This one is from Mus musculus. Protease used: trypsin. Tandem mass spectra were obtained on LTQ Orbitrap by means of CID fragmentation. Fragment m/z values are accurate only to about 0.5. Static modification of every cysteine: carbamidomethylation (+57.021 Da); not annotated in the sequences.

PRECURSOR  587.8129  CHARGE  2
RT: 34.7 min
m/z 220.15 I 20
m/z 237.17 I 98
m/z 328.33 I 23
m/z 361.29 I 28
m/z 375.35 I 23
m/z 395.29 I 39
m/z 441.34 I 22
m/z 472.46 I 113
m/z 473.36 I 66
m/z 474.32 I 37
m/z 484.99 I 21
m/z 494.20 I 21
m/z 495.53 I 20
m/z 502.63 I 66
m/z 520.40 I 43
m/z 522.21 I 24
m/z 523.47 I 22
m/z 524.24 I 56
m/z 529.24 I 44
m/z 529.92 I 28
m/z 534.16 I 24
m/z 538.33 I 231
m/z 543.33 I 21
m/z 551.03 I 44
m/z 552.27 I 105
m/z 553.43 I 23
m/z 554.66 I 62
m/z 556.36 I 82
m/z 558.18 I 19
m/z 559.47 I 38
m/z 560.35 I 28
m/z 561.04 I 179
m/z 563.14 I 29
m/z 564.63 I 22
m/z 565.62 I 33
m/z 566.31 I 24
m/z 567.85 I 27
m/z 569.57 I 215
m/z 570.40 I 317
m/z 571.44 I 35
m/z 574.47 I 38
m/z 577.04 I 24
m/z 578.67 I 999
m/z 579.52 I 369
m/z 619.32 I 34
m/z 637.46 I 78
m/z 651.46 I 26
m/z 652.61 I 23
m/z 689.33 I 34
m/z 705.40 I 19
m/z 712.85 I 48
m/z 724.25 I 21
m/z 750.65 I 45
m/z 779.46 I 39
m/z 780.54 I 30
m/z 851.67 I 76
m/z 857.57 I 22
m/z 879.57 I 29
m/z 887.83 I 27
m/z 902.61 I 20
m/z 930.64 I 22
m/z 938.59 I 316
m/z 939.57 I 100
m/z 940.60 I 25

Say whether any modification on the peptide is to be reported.
None to report.

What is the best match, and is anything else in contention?
VHSTLLEYGR 0.99

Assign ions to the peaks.
237.17: b2; 395.29: y3; 472.46: b8 2+; 520.40: b5-H2O; 524.24: y4; 538.33: b5; 578.67: precursor-H2O 2+; 619.32: y5-H2O; 637.46: y5; 651.46: b6; 780.54: b7; 938.59: y8; 939.57: y8 isotope